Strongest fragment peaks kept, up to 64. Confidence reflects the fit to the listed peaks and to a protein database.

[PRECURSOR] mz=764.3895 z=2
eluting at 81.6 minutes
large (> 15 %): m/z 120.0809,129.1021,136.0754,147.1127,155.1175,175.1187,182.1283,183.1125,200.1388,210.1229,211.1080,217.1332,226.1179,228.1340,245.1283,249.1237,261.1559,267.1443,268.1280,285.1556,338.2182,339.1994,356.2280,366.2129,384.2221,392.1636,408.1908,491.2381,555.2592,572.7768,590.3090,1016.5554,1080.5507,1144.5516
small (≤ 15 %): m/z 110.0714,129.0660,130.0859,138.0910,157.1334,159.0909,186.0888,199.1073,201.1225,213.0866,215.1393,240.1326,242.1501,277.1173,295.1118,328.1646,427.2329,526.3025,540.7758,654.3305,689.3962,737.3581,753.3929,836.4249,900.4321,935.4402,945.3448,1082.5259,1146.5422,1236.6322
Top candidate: QVGVPFM[+15.9949]VVFM[+15.9949]NK, probability 0.99
Calculated monoisotopic mass: 1526.7625 Da; Precursor mass error: +1.2 ppm; Share of listed intensity explained: 65%; Order taken from the database: Q1-V2, P5-F6
Fragment annotation:
y1	147.1127
y2	261.1559
y3	408.1908
y4	555.2592
y5	654.3305
y6	753.3929
y7	900.4321
y9	1144.5516
y9(2+)	572.7768
b2	228.1340
b3	285.1556
b4	384.2221
y1-H2O	129.1021
y1-NH3	130.0859
y6-CH4SO	689.3962
y9-CH4SO	1080.5507
b2-H2O	210.1229
b2-NH3	211.1080
b3-H2O	267.1443
b3-NH3	268.1280
b4-H2O	366.2129
a2	200.1388
a4	356.2280
int. PF-CO	217.1332
int. PF	245.1283
int. FM[+15.9949]	295.1118
int. PFM[+15.9949]	392.1636
Imm-F	120.0809

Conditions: Proteolysis was carried out with trypsin. The experiment used Q Exactive as its mass spectrometer.